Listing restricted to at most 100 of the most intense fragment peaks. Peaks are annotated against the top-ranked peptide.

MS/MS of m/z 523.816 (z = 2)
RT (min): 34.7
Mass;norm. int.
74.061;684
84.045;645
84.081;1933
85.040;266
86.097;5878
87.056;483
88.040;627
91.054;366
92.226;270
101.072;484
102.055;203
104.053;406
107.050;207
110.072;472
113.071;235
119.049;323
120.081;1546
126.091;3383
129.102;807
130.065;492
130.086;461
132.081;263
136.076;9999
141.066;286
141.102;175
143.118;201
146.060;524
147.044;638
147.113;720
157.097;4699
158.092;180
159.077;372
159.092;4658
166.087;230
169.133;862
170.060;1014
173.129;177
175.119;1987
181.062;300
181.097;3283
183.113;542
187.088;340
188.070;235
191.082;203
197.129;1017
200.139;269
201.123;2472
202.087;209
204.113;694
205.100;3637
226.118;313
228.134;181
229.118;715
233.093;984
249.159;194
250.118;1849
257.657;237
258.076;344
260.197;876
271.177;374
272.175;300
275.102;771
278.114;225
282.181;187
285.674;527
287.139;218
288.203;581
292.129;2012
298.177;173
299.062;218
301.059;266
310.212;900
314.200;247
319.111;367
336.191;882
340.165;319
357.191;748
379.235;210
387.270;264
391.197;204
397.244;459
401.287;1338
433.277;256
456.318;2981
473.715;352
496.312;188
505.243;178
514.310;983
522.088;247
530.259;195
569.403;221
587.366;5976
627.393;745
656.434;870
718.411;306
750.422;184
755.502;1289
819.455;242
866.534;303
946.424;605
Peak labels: 84.045 (immonium Q-17) | 84.081 (immonium K-17) | 86.097 (immonium L/I) | 101.072 (immonium Q) | 129.102 (y1-18) | 130.086 (y1-17) | 136.076 (immonium Y) | 147.113 (y1) | 260.197 (y2) | 275.102 (b2-17) | 292.129 (b2) | 298.177 (int(SLP)) | 310.212 (int(LPV)) | 391.197 (b3) | 397.244 (int(VSLP)) | 433.277 (y8-18^2) | 456.318 (y4) | 569.403 (y5) | 656.434 (y6) | 755.502 (y7) | 866.534 (y8-17)
Peptide call: YQVSLPVLK
Confidence: 0.99
PTMs: none; Formula: C50H83N11O13; Theoretical neutral mass: 1045.6172 Da; Cleavages seen: 6 of 8; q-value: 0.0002; Source protein: Tiggrin (Tig, Q9VMD9); Residues: 362-370; Neutral mass: 1045.617 Da; Order not fixed by the main ion series: Y1-Q2, P6-V7

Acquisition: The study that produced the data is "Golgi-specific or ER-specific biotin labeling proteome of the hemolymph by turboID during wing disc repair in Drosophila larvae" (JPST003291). Species: Drosophila melanogaster. The sample: material: larval hemolymph; genotype: fat body Mgat2-V5-TurboID (Golgi-targeted); treatment: wing disc ablation. Protease: trypsin. Data were collected with HCD fragmentation on Q Exactive.